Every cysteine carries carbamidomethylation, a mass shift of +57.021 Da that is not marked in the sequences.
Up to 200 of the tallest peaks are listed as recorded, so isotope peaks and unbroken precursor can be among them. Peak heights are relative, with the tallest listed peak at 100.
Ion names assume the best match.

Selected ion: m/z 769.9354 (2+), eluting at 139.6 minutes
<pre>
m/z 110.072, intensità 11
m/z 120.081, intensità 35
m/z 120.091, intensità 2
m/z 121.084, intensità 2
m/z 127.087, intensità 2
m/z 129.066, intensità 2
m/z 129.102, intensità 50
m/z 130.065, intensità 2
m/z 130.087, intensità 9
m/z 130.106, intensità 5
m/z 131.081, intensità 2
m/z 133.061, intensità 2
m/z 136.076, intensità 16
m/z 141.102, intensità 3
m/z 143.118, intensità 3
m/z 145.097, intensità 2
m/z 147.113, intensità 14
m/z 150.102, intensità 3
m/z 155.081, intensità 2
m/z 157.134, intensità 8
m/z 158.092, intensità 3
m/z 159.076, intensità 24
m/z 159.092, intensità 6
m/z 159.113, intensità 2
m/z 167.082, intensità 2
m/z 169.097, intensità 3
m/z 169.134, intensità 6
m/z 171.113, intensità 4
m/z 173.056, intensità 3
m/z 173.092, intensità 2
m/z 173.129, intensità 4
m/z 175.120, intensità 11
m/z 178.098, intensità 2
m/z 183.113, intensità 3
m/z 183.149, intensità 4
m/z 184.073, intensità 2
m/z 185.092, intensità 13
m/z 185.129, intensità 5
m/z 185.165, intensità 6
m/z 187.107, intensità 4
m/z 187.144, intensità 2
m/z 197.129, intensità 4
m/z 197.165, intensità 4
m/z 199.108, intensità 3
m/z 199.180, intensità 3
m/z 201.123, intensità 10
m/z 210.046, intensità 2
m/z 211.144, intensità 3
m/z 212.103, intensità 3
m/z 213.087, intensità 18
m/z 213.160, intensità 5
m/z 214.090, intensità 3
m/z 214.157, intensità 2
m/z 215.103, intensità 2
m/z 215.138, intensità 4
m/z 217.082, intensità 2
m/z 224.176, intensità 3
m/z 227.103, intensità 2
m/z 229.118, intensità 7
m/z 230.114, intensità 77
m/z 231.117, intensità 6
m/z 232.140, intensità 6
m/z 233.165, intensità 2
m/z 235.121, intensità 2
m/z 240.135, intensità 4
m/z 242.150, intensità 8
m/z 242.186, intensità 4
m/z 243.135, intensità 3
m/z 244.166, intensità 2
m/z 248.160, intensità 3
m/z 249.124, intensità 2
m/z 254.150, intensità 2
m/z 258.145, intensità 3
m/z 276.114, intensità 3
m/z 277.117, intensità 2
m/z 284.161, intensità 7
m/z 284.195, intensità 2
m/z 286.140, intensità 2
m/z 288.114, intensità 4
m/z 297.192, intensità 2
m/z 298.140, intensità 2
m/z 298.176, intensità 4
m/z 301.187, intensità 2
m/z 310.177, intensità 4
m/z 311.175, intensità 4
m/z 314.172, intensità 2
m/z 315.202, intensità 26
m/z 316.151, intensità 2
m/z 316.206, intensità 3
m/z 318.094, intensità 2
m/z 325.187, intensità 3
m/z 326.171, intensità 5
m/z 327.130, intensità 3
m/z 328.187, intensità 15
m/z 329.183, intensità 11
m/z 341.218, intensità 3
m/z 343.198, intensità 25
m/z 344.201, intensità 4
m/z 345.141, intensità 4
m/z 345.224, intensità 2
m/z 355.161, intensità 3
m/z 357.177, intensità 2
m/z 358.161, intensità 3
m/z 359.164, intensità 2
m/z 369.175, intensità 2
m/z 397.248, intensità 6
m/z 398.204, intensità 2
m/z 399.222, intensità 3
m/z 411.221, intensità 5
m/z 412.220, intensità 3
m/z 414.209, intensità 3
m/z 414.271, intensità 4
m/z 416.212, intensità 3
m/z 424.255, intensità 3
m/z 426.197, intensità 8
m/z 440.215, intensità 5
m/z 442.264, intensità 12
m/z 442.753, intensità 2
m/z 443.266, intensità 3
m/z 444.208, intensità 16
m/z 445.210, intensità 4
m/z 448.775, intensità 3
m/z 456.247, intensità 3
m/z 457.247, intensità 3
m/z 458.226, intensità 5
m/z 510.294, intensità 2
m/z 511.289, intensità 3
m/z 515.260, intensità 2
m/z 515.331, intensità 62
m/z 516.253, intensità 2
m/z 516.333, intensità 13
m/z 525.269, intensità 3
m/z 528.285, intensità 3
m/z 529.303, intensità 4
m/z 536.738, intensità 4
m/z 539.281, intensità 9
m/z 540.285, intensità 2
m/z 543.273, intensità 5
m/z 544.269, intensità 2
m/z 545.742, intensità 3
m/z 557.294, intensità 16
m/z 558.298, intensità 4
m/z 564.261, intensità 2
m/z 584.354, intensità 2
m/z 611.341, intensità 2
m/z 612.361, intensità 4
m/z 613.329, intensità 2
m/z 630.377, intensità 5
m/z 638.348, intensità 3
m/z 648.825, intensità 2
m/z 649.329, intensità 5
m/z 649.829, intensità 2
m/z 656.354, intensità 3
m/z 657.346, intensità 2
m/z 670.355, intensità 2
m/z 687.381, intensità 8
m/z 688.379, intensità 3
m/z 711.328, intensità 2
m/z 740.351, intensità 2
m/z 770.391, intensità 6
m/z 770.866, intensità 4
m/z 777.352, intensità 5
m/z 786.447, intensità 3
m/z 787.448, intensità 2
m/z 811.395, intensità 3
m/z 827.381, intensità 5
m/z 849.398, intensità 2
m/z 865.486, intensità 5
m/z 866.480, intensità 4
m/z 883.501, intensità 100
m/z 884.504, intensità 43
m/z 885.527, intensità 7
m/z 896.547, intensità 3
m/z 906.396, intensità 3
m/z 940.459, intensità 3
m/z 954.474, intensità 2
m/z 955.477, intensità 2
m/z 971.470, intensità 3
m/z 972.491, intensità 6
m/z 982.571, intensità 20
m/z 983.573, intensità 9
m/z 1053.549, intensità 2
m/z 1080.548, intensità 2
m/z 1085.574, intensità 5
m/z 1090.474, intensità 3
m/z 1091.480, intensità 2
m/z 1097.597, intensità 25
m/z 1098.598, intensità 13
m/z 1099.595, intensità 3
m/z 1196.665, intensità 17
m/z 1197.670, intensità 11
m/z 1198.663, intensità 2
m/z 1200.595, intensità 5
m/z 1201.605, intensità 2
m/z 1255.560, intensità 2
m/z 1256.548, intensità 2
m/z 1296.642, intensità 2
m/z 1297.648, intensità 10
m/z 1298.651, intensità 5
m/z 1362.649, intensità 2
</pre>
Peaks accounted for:
ion	m/z
y1	175.12
y2	232.14
y3	345.22
y5	515.33
y7	687.38
y8	786.45
y9	883.50
y10	982.57
y11	1097.60
y12	1196.67
b2	159.08
b3	230.11
b4	343.20
b5	442.26
b6	557.29
y1-NH3	158.09
y6-NH3	613.33
y7-NH3	670.36
y9-H2O	865.49
b3-H2O	212.10
b4-H2O	325.19
b5-H2O	424.26
b6-H2O	539.28
b7-H2O	638.35
a2	131.08
a4	315.20
a5	414.27
a6	529.30
internal GA	129.07
internal GL-CO	143.12
internal AI-CO	157.13
internal VP-CO	169.13
internal GL	171.11
internal GD	173.06
internal AI	185.13
internal IV-CO	185.17
internal VD-CO	187.11
internal VP	197.13
internal IV	213.16
internal VD	215.10
internal GAI	242.15
internal PVG	254.15
internal AIV	284.20
internal DGL	286.14
internal VDV	314.17
internal IVD	328.19
internal GAIV	341.22
internal PVGD	369.18
internal AIVD	399.22
internal VDVP	411.22
internal PVGDG	426.20
b3 M+1	231.12
a4 M+1	316.21
b4 M+1	344.20
b5 M+1	443.27
y5 M+1	516.33
b6-H2O M+1	540.29
b6 M+1	558.30
y7 M+1	688.38
y8 M+1	787.45
y9 M+1	884.50
y10 M+1	983.57
y11 M+1	1098.60
y11 M+2	1099.60
y12 M+1	1197.67
y12 M+2	1198.66
What it could be:
- TGAIVDVPVGDGLLGR: 99%
Monoisotopic mass: 1537.8464 Da
Precursor mass error: +6.4 ppm
Backbone bonds with an ion: 12 of 15
Precursor neutral mass: 1537.856 Da

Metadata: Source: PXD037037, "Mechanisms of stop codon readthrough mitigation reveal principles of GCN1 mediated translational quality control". Species listed for the study: Caenorhabditis elegans and Homo sapiens. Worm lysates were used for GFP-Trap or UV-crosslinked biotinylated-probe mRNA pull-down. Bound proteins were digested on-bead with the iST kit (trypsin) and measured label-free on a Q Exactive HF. The proteins had been digested by trypsin. The fragmentation method was HCD, and the measurements were made on Q Exactive HF.